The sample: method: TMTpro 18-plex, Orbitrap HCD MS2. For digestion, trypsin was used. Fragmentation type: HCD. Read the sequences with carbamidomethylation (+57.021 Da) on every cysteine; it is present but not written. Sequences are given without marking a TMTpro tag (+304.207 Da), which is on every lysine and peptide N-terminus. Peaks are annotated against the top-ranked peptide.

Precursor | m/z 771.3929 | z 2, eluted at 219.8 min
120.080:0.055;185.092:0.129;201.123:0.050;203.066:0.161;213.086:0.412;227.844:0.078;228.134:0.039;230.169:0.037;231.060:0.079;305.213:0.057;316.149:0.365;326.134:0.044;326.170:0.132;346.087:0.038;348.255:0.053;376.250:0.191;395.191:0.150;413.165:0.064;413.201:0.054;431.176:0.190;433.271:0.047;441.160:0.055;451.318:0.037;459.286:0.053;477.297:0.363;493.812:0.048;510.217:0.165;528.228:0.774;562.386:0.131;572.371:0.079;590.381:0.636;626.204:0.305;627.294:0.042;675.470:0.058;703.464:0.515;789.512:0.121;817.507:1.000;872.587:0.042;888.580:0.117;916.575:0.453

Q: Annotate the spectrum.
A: 626.20 y5, 376.25 b1 +A, 477.30 b2 +T, 590.38 b3 +L, 703.46 b4 +L, 817.51 b5 +N, 916.58 b6 +V, 203.07 y2-H3PO4, 316.15 y3-H3PO4, 431.18 y4-H3PO4, 528.23 y5-H3PO4, 627.29 y6-H3PO4, 459.29 b2-H2O, 572.37 b3-H2O, 348.26 a1, 562.39 a3, 675.47 a4, 789.51 a5, 888.58 a6, 185.09 int. PD-CO, 213.09 int. PD, 228.13 int. LN, 326.17 int. PDL, 305.21 whole tag

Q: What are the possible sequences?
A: ATLLNVPDLS[+79.9663]D [very high]

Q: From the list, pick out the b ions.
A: b1, b2, b3, b4, b5 and b6.

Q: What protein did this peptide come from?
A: Tight junction protein 1 (TJP1, Q07157), residues 266 to 276.